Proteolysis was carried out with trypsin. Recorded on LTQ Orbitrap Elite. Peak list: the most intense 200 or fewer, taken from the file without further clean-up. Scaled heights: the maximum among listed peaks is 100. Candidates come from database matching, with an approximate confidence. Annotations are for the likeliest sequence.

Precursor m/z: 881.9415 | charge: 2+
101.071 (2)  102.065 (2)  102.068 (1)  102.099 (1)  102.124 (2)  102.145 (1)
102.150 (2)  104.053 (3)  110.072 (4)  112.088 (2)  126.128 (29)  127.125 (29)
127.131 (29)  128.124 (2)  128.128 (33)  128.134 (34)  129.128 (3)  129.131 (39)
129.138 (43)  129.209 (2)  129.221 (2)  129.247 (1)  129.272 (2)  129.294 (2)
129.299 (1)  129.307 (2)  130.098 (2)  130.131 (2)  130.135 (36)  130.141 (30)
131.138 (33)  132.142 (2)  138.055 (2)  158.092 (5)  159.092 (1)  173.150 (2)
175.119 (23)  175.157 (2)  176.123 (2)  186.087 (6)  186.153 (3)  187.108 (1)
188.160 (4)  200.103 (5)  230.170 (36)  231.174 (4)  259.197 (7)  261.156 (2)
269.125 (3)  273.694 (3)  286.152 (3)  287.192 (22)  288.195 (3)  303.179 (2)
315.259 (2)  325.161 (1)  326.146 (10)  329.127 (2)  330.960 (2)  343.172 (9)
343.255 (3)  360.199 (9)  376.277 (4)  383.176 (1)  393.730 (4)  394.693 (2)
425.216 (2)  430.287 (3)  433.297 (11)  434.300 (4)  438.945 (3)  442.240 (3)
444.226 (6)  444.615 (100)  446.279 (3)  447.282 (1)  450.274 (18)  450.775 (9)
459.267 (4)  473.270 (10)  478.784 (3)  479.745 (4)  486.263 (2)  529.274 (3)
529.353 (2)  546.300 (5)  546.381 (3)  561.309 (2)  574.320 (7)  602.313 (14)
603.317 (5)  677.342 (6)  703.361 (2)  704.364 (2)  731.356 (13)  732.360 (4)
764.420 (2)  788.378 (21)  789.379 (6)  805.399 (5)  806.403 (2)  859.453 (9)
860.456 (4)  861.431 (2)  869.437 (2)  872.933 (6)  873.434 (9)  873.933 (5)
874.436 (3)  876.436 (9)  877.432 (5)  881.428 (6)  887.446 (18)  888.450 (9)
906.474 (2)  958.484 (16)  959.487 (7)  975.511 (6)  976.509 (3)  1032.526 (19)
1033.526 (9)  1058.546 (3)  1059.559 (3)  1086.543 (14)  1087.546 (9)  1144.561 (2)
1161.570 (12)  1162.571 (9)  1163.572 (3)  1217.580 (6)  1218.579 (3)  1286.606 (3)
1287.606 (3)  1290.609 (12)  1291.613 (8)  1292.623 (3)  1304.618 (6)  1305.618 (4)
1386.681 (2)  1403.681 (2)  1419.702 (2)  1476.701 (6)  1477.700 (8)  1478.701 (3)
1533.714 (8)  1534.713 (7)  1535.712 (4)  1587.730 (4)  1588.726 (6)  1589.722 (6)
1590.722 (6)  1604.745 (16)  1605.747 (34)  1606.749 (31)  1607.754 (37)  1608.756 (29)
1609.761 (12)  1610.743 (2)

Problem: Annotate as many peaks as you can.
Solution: immonium Q (101.071); immonium M (104.053); immonium R-NH3 (112.088); reporter (126.128); reporter (127.125); reporter (127.131); reporter (128.124); reporter (128.128); reporter (128.134); reporter (129.128); reporter (129.131); reporter (129.138); reporter (130.131); reporter (130.135); reporter (130.141); reporter (131.138); reporter iso1 (132.142); y1-NH3+ (158.092); immonium W (159.092); y1+ (175.119); y1+ iso1 (176.123); int GQ (186.087); int SV (187.108); int AQ (200.103); whole tag (230.170); whole tag iso1 (231.174); a1+ (259.197); y2-NH3+ (286.152); b1+ (287.192); b1+ iso1 (288.195); y2+ (303.179); y3-NH3+ (343.172); y3+ (360.199); y7-NH3++ (394.693); y4-NH3+ (442.240); y4+ (459.267); b2+ (473.270); y9-NH3++ (479.745); y5-NH3+ (529.274); y5+ (546.300); a3+ (574.320); b3+ (602.313); b3+ iso1 (603.317); y6+ (677.342); a4+ (703.361); a4+ iso1 (704.364); b4+ (731.356); b4+ iso1 (732.360); b5+ (788.378); b5+ iso1 (789.379); y7+ (805.399); y7+ iso1 (806.403); a6+ (859.453); a6+ iso1 (860.456); b6-H2O+ (869.437); p-H2O++ (872.933); p-NH3++ (873.434); p-NH3++ iso1 (873.933); p-NH3++ iso2 (874.436); y8+ (876.436); y8+ iso1 (877.432); b6+ (887.446); b6+ iso1 (888.450); b7+ (958.484); b7+ iso1 (959.487); y9+ (975.511); y9+ iso1 (976.509); y10+ (1032.526); y10+ iso1 (1033.526); a8+ (1058.546); b8+ (1086.543); b8+ iso1 (1087.546); y11+ (1161.570); y11+ iso1 (1162.571); y11+ iso2 (1163.572); b9+ (1217.580); b9+ iso1 (1218.579); b10-H2O+ (1286.606); b10-H2O+ iso1 (1287.606); y12+ (1290.609); y12+ iso1 (1291.613); y12+ iso2 (1292.623); b10+ (1304.618); b10+ iso1 (1305.618); b11+ (1403.681); y13+ (1476.701); y13+ iso1 (1477.700); y13+ iso2 (1478.701)

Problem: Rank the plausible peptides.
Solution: [TMT6plex]-GWEEGVAQMSVGQR
Estimated probability: 0.99
Other contenders: none

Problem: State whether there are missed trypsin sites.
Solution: Count: 0.

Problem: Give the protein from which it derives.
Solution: Peptidyl-prolyl cis-trans isomerase FKBP1A (Fkbp1a, Q62658), residues 59 to 72.

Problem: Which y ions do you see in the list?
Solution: y1, y2, y3, y4, y5, y6, y7, y8, y9, y10, y11, y12 and y13.

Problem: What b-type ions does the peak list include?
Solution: b1, b2, b3, b4, b5, b6, b7, b8, b9, b10 and b11.